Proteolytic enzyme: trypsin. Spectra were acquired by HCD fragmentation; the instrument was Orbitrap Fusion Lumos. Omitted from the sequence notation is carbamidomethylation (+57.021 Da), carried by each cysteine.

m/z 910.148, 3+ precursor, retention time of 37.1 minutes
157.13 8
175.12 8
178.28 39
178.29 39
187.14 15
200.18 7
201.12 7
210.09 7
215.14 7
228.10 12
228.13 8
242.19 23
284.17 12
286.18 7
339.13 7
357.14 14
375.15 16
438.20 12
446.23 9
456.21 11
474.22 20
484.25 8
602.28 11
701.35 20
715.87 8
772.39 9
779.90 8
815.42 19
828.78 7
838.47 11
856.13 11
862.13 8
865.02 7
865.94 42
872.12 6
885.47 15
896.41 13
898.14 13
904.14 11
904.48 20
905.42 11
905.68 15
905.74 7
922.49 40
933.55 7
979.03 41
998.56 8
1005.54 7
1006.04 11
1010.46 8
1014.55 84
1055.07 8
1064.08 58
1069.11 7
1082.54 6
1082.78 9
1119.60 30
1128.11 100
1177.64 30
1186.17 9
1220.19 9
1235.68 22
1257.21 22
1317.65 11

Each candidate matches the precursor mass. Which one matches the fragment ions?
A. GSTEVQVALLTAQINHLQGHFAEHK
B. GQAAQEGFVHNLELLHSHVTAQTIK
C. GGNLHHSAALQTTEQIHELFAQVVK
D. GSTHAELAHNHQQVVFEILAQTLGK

GSTEVQVALLTAQINHLQGHFAEHK, listed as A.

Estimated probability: 99%
Assignments:
1128.11	y(20) 2+
1014.55	y(18) 2+
1064.08	y(19) 2+
865.94	y(15) 2+
979.03	y(17) 2+
922.49	y(16) 2+
1119.60	y(20)-NH3 2+
1177.64	y(21) 2+
474.22	b(5)
904.48	precursor-NH3 3+
701.35	b(7)
815.42	y(14) 2+
375.15	b(4)
885.47	b(9)
187.14	internal LT-CO
357.14	b(4)-H2O
284.17	y(2)
228.10	b(3)-H2O
456.21	b(5)-H2O
1317.65	y(11)
602.28	b(6)
1006.04	y(18)-NH3 2+
904.14	precursor-H2O 3+
772.39	b(8)
446.23	a(5)
484.25	y(4)
228.13	internal VQ
715.87	y(12) 2+
998.56	b(10)
1055.07	y(19)-H2O 2+
779.90	y(13) 2+
862.13	y(23) 3+
215.14	internal LT
1005.54	y(18)-H2O 2+
286.18	internal LTA